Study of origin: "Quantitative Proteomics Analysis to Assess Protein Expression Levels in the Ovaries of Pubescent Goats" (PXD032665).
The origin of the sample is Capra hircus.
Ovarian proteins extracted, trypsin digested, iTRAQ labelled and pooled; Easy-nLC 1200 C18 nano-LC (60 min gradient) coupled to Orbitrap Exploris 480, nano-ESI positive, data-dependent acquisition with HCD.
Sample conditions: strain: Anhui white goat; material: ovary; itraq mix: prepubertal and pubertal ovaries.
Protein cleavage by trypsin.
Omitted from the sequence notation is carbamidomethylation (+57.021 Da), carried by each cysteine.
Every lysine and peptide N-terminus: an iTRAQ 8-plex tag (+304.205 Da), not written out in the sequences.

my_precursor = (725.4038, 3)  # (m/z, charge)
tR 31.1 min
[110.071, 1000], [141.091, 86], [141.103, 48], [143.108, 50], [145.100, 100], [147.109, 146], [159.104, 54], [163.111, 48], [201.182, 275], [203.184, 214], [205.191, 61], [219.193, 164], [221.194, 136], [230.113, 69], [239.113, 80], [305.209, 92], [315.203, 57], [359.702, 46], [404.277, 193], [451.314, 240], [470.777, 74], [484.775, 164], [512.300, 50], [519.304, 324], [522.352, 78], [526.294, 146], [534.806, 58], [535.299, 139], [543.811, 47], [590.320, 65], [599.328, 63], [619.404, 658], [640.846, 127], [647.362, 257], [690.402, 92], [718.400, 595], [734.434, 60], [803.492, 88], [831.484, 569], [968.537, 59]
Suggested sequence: VDQALHTQTAADPAK
Probability: 99%
PTMs: only the fixed ones
Calculated monoisotopic mass: 2173.1953 Da
Mass error: -2.6 ppm
Explained intensity: 75%
Bond coverage: 12 of 14
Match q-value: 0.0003
Observed mass: 2173.190 Da
Order taken from the database: T9-A11
Marked peaks: y1 (451.31), y2 (522.35), y3 (619.40), y4 (734.43), b1 (404.28), b2 (519.30), b3 (647.36), b4 (718.40), b5 (831.48), b6 (968.54), b6²⁺ (484.78), b7²⁺ (535.30), b8²⁺ (599.33), b7-H2O²⁺ (526.29), b8-H2O²⁺ (590.32), b9-H2O²⁺ (640.85), a4 (690.40), a5 (803.49), int(TQ) (230.11), int(HT) (239.11), immonium H (110.07), intact tag (305.21)